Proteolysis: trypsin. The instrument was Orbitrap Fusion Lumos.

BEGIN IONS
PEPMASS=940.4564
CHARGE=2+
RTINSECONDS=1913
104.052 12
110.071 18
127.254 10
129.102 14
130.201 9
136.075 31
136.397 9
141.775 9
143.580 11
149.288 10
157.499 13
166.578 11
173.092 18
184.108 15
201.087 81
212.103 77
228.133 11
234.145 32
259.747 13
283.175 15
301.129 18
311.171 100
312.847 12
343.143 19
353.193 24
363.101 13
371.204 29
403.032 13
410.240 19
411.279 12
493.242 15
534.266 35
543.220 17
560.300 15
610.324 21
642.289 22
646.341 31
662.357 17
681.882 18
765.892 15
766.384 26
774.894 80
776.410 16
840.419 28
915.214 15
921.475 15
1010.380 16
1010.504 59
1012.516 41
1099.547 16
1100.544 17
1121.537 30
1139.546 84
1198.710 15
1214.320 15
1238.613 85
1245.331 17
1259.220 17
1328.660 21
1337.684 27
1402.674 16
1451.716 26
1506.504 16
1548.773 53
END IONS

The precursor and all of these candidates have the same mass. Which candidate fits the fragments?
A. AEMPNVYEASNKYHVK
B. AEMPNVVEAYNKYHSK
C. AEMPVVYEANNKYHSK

Which one? B, AEMPNVVEAYNKYHSK. Matched b and y ions: 9 for A, 16 for B and 10 for C.

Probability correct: 99%
Fragment ions:
| m/z | ion |
|---|---|
| 104.052 | M immonium |
| 110.071 | H immonium |
| 129.102 | y1-H2O |
| 136.075 | Y immonium |
| 173.092 | a2 |
| 184.108 | int. PN-CO |
| 201.087 | b2 |
| 212.103 | int. PN |
| 234.145 | y2 |
| 301.129 | int. YH |
| 311.171 | int. PNV |
| 343.143 | int. MPN |
| 353.193 | y3-H2O |
| 371.204 | y3 |
| 410.240 | int. PNVV |
| 534.266 | y4 |
| 543.220 | b5 |
| 642.289 | b6 |
| 662.357 | y5 |
| 765.892 | y13-H2O(2+) |
| 766.384 | y13-NH3(2+) |
| 774.894 | y13(2+) |
| 776.410 | y6 |
| 840.419 | y14(2+) |
| 1010.504 | y8 |
| 1121.537 | y9-H2O |
| 1139.546 | y9 |
| 1238.613 | y10 |
| 1337.684 | y11 |
| 1451.716 | y12 |
| 1548.773 | y13 |